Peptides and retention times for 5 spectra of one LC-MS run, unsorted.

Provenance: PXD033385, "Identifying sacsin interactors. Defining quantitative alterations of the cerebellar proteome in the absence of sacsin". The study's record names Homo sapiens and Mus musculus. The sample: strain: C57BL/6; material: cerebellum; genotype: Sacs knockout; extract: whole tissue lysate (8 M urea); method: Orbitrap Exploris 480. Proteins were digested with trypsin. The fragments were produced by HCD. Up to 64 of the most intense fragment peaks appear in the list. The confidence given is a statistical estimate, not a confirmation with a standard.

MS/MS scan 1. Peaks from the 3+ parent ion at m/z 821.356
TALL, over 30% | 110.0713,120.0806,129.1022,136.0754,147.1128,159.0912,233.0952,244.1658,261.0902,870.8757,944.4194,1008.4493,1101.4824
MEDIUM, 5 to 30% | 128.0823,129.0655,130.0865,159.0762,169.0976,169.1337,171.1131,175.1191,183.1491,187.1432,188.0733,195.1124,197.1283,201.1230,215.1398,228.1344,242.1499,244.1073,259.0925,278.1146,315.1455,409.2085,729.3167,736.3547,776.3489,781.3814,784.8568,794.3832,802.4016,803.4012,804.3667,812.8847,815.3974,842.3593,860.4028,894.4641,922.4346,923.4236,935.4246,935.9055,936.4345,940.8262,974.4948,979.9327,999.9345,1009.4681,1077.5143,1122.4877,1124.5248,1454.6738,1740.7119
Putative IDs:
  MEWGAFGDNGC[+57.0215]LDDIRTDFDK (confidence 90%)
Annotation:
* 159.0912 = Imm-W
* 129.1022 = y1-H2O
* 944.4194 = y16^2+
* 1008.4493 = y18^2+
* 120.0806 = Imm-F
* 147.1128 = y1
* 870.8757 = y15^2+
* 261.0902 = b2
* 233.0952 = a2
* 1101.4824 = y19^2+
* 1124.5248 = y9
* 784.8568 = y13^2+
* 979.9327 = y17^2+
* 130.0865 = y1-NH3
* 894.4641 = y7
* 409.2085 = y3
* 842.3593 = y14^2+
* 781.3814 = y6
* 935.9055 = y16-NH3^2+
* 244.1073 = internal WG
* 935.4246 = y16-H2O^2+
* 1454.6738 = y12
* 315.1455 = internal WGA
* 129.0655 = internal GA
* 776.3489 = y13-NH3^2+
* 999.9345 = y18-NH3^2+
tR = 68.5 min

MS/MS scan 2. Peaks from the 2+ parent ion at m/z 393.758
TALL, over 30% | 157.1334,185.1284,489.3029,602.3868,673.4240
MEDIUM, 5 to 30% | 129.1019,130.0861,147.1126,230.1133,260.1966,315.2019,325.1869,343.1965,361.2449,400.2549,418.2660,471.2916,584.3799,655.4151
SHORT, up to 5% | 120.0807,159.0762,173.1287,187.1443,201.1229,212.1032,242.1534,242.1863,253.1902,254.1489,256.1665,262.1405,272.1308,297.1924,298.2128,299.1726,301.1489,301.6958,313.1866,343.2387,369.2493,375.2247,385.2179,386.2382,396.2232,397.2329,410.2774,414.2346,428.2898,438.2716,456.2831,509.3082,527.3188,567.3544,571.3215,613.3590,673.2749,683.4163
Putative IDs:
  LAIAGTLK (confidence 99%)
Annotation:
* 602.3868 = y6
* 157.1334 = a2
* 673.4240 = y7
* 489.3029 = y5
* 185.1284 = b2
* 418.2660 = y4
* 260.1966 = y2
* 147.1126 = y1
* 129.1019 = y1-H2O
* 343.1965 = internal IAGT
* 230.1133 = internal AGT
* 471.2916 = y5-H2O
* 130.0861 = y1-NH3
* 584.3799 = y6-H2O
* 400.2549 = y4-H2O
* 361.2449 = y3
* 655.4151 = y7-H2O
* 301.6958 = y6^2+
* 298.2128 = b3
* 212.1032 = internal AGT-H2O
* 242.1863 = y2-H2O
* 509.3082 = b6-H2O
* 369.2493 = b4
* 256.1665 = internal AIA
* 159.0762 = internal GT
* 527.3188 = b6
* 313.1866 = internal AIAG
* 201.1229 = y4-NH3^2+
tR = 30.9 min

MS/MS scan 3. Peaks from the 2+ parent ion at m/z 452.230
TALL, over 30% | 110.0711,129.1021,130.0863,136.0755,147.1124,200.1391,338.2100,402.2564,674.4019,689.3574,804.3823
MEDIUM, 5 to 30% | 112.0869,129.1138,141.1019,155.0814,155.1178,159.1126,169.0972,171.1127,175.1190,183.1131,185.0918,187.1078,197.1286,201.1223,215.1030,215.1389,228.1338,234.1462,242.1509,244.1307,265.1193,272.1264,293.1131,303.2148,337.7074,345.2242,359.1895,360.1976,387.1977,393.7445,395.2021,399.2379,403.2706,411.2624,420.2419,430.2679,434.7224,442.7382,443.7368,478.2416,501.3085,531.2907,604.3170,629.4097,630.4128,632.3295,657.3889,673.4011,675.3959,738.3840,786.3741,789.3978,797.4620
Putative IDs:
  VDGTGEGLR (confidence 99%)
Annotation:
* 804.3823 = y8
* 689.3574 = y7
* 531.2907 = y5
* 187.1078 = a2
* 175.1190 = y1
* 786.3741 = y8-H2O
* 215.1030 = b2
* 244.1307 = a3
* 345.2242 = y3
* 632.3295 = y6
* 112.0869 = Imm-R-NH3
* 272.1264 = b3
* 129.1138 = Imm-R
tR = 14.7 min

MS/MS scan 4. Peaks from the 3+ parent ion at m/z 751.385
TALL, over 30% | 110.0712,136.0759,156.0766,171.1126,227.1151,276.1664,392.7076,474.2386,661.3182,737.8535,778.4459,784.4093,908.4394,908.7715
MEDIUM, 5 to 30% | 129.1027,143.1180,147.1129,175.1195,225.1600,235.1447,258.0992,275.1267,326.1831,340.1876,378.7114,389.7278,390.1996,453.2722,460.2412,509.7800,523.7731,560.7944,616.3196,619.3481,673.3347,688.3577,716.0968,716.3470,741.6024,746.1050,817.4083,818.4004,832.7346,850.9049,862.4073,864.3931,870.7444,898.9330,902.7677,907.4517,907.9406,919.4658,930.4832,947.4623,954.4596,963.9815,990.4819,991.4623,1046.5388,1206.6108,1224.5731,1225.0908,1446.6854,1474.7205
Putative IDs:
  YVDRIHYVGQNEPELLVAH (confidence 99%)
Annotation:
* 110.0712 = Imm-H
* 171.1126 = internal VA
* 156.0766 = y1
* 778.4459 = y7
* 784.4093 = b6
* 136.0759 = Imm-Y
* 392.7076 = b6^2+
* 737.8535 = b12^2+
* 474.2386 = b7^2+
* 227.1151 = y2
* 907.4517 = b15^2+
* 1046.5388 = b8
* 850.9049 = b14^2+
* 947.4623 = b7
* 143.1180 = internal VA-CO
* 898.9330 = b15-NH3^2+
* 673.3347 = b11^2+
* 326.1831 = y3
* 389.7278 = y7^2+
* 523.7731 = b8^2+
* 1206.6108 = y11
* 453.2722 = internal PELL
* 235.1447 = a2
* 1474.7205 = b12
* 340.1876 = internal PEL
* 963.9815 = b16^2+
* 616.3196 = b10^2+
tR = 44.4 min

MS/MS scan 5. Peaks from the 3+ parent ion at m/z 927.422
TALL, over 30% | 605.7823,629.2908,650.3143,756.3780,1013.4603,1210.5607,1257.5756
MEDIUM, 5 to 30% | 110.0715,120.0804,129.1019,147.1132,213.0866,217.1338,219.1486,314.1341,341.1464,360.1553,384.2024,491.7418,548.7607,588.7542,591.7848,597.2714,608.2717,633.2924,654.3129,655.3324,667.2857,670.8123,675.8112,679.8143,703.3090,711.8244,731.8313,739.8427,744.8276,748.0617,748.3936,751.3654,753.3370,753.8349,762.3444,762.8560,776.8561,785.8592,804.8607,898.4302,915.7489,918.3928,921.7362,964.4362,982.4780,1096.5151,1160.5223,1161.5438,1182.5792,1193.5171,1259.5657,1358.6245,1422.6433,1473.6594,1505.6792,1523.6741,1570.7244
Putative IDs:
  FVHRDTPENNPDTPFDFTPENYK (confidence 99%)
Annotation:
* 1257.5756 = y10
* 1210.5607 = b10
* 650.3143 = y5
* 605.7823 = b10^2+
* 756.3780 = b6
* 1013.4603 = y8
* 629.2908 = y10^2+
* 711.8244 = b12^2+
* 1160.5223 = y9
* 898.4302 = y7
* 703.3090 = b12-NH3^2+
* 1570.7244 = y13
* 751.3654 = y6
* 548.7607 = b9^2+
* 1096.5151 = b9
* 1358.6245 = y11
* 120.0804 = Imm-F
* 982.4780 = b8
* 1422.6433 = b12
* 314.1341 = internal DTP
* 762.3444 = b13^2+
* 1523.6741 = b13
* 753.8349 = b13-NH3^2+
* 213.0866 = internal PD
* 785.8592 = y13^2+
* 219.1486 = a2
* 129.1019 = y1-H2O
* 1193.5171 = b10-NH3
* 679.8143 = y11^2+
* 921.7362 = parent-NH3^3+
* 753.3370 = b13-H2O^2+
* 597.2714 = b10-NH3^2+
* 1505.6792 = b13-H2O
* 1473.6594 = y12
* 341.1464 = internal PEN
* 360.1553 = internal PFD
* 654.3129 = b11^2+
* 670.8123 = y11-H2O^2+
* 776.8561 = y13-H2O^2+
* 655.3324 = b5
* 147.1132 = y1
* 110.0715 = Imm-H
* 964.4362 = y16^2+
* 608.2717 = internal PFDFT
* 491.7418 = b8^2+
* 384.2024 = b3
* 633.2924 = y5-NH3
tR = 45.6 min